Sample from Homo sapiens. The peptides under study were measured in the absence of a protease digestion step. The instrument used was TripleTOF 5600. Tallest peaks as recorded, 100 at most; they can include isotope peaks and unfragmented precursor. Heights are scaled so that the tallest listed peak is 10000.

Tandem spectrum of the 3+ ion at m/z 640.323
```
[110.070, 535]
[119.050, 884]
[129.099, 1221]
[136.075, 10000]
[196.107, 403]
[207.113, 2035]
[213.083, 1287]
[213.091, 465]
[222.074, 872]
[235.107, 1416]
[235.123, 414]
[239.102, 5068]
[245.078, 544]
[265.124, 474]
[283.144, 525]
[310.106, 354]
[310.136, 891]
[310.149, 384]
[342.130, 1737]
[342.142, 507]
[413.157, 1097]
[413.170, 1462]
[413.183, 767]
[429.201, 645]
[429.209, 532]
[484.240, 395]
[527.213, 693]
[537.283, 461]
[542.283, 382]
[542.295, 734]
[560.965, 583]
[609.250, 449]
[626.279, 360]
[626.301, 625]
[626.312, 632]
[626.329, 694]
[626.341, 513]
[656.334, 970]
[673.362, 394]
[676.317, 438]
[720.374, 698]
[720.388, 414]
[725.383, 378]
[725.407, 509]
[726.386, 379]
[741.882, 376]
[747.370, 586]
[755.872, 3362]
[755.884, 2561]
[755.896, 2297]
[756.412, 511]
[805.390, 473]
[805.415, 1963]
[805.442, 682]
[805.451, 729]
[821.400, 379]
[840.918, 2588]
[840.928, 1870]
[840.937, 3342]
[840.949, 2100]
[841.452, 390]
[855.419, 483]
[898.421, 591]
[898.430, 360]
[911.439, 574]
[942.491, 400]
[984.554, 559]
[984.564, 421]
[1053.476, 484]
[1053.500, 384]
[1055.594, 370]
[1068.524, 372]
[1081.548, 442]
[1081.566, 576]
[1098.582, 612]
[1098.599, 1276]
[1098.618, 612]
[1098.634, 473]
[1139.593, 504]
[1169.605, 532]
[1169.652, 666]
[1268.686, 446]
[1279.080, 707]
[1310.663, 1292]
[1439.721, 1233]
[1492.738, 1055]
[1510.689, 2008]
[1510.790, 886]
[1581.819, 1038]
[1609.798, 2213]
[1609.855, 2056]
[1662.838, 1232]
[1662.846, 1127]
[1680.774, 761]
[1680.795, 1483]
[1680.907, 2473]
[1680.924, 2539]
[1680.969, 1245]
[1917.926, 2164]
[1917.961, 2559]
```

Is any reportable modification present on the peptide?
No, there is none to report.

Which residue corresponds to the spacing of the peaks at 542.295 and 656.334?
The observed gap, 114.039, agrees with the residue mass of asparagine (N), 114.043.

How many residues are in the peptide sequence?
The peptide is 18 residues long.

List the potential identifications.
* NGKELNKSINPDEAVAYG (99%)

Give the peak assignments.
immonium Y at 136.075; y2+ at 239.102; b3-NH3+ at 283.144; y3+ at 310.136; internal-PDE at 342.130; internal-PDEA at 413.170; b4+ at 429.209; b5+ at 542.295; b6+ at 656.334; b13++ at 720.374; b14-NH3++ at 747.370; b14++ at 755.884; b15++ at 805.415; y8+ at 821.400; b16++ at 840.928; b9+ at 984.554; b10-NH3+ at 1081.566; b10+ at 1098.582; b12+ at 1310.663; b13+ at 1439.721; b14-H2O+ at 1492.738; b14+ at 1510.790; a15+ at 1581.819; b15+ at 1609.798; b16-H2O+ at 1662.846; b16+ at 1680.907

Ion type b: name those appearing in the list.
b4, b5, b6, b9, b10, b12, b13, b14, b15 and b16.